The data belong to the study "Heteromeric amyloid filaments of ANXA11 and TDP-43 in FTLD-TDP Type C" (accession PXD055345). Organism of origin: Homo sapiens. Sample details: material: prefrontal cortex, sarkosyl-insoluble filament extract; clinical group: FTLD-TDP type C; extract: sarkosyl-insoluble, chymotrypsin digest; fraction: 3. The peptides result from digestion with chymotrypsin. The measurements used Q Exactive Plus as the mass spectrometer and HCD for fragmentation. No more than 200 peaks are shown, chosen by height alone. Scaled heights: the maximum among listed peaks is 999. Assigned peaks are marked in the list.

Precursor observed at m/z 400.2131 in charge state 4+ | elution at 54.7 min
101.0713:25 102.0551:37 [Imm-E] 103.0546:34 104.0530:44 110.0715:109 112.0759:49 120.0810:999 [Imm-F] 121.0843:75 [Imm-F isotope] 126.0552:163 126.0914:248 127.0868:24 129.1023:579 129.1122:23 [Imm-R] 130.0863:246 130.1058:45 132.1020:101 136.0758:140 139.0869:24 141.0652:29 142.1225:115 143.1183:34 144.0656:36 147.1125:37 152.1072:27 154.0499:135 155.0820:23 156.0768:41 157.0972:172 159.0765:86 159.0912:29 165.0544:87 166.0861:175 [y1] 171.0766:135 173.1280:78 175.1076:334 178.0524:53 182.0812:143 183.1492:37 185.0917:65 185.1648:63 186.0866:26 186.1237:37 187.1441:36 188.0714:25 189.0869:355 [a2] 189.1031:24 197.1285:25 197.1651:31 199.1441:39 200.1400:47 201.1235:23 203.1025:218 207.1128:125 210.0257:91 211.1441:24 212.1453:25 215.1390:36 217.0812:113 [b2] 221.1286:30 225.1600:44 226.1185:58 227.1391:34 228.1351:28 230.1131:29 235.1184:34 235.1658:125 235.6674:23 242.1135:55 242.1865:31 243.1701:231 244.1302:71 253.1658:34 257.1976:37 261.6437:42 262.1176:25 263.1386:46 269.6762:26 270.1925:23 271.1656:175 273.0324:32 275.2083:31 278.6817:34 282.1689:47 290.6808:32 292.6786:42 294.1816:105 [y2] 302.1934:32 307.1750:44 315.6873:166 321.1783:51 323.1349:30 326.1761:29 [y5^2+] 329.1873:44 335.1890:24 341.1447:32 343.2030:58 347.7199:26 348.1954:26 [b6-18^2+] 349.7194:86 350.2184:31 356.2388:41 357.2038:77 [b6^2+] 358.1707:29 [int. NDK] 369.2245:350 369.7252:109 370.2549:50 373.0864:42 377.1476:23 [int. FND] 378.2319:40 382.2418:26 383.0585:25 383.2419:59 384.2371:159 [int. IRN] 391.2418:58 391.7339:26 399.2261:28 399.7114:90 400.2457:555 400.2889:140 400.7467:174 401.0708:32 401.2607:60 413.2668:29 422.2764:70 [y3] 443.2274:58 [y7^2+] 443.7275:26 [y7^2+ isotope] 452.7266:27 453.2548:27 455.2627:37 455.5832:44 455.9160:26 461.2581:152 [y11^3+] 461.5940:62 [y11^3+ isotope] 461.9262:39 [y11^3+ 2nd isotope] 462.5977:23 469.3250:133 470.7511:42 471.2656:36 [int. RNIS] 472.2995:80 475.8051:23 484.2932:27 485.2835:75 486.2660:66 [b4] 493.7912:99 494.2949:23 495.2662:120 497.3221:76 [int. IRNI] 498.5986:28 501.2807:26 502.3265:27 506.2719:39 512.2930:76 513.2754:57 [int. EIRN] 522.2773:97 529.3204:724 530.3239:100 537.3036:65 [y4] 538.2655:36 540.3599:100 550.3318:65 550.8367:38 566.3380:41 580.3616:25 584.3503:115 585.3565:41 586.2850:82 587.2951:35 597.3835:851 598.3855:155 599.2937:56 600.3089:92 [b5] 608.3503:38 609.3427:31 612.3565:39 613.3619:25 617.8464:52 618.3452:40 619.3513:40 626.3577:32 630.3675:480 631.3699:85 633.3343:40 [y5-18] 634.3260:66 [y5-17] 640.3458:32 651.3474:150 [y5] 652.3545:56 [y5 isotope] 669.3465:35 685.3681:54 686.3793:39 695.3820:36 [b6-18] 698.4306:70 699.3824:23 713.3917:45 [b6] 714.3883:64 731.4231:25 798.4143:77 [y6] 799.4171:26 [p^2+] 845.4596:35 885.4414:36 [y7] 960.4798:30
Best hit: SEIRNISFNDKKF
P(correct): 0.99
PTMs: none | Chemical formula: C71H112N20O22 | Calculated mass: 1596.8260 Da | Precursor error: -1.7 ppm | Matched intensity: 21% | Backbone bonds with an ion: 10 of 12 | Observed mass: 1596.823 Da